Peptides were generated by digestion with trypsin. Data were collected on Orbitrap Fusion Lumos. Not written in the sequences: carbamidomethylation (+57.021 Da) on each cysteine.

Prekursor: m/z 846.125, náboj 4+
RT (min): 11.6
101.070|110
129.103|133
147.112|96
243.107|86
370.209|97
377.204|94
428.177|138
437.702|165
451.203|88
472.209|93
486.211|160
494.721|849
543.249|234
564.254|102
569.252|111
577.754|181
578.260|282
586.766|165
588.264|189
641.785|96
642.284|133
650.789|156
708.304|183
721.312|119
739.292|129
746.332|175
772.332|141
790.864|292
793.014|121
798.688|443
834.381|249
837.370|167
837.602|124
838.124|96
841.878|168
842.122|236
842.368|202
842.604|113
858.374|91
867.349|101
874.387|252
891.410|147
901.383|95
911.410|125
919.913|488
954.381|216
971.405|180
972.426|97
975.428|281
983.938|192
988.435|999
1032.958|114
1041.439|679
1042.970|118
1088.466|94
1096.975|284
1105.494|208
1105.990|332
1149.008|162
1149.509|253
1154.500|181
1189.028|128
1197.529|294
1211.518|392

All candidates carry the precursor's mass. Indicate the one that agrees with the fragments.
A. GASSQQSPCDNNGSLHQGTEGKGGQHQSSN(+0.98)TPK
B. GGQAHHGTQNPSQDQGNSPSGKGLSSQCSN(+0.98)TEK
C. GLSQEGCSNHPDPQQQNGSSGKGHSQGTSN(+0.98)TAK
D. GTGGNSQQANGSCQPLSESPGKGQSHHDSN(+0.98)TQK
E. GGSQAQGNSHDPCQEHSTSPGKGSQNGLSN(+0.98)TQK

B, i.e. GGQAHHGTQNPSQDQGNSPSGKGLSSQCSN(+0.98)TEK. Ion matches (b and y): 2 for A, 32 for B, 1 for C, 2 for D and 1 for E.

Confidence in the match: strong
Peaks accounted for: 101.07 -> immonium Q | 129.10 -> y1-18 | 147.11 -> y1 | 243.11 -> b3 | 370.21 -> int(PSGK) | 377.20 -> y3 | 428.18 -> int(PSQD) | 437.70 -> b9(2+) | 451.20 -> b5 | 486.21 -> b10-17(2+) | 494.72 -> b10(2+) | 543.25 -> b11(2+) | 577.75 -> y10(2+) | 586.77 -> b12(2+) | 588.26 -> b6 | 641.79 -> b13-18(2+) | 642.28 -> b13-17(2+) | 650.79 -> b13(2+) | 708.30 -> b14(2+) | 739.29 -> y6 | 746.33 -> b8 | 772.33 -> b15(2+) | 790.86 -> y15(2+) | 798.69 -> y23(3+) | 834.38 -> y16(2+) | 841.88 -> precursor-17(4+) | 842.12 -> precursor-17(4+) isotope | 842.37 -> precursor-17(4+) 2nd isotope | 867.35 -> y7 | 874.39 -> b9 | 891.41 -> y17(2+) | 901.38 -> b18(2+) | 911.41 -> y18-17(2+) | 919.91 -> y18(2+) | 954.38 -> y8 | 971.41 -> b10-17 | 975.43 -> y19-17(2+) | 983.94 -> y19(2+) | 988.44 -> b10 | 1032.96 -> y20-17(2+) | 1041.44 -> y20(2+) | 1096.98 -> y21-17(2+) | 1105.49 -> y21(2+) | 1105.99 -> b23-17(2+) | 1149.01 -> y22(2+) | 1149.51 -> y22(2+) isotope | 1154.50 -> y10 | 1189.03 -> y23-17(2+) | 1197.53 -> y23(2+) | 1211.52 -> y11